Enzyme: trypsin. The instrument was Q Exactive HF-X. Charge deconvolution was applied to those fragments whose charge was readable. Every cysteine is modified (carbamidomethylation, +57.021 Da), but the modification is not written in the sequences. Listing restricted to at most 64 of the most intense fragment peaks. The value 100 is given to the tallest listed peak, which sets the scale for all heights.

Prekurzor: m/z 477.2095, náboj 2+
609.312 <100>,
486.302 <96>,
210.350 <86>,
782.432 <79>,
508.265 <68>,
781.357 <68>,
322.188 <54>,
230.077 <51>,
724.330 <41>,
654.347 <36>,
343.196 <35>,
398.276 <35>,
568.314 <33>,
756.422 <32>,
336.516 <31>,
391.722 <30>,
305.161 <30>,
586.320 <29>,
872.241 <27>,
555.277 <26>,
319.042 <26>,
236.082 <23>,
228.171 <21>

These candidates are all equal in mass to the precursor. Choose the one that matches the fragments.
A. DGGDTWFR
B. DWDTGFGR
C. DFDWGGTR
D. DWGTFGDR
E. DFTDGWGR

DGGDTWFR, candidate A.

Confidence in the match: very high
Marked peaks:
  609.31 y4
  508.27 y3
  781.36 y6
  322.19 y2
  230.08 b3
  724.33 y5
  305.16 y4²⁺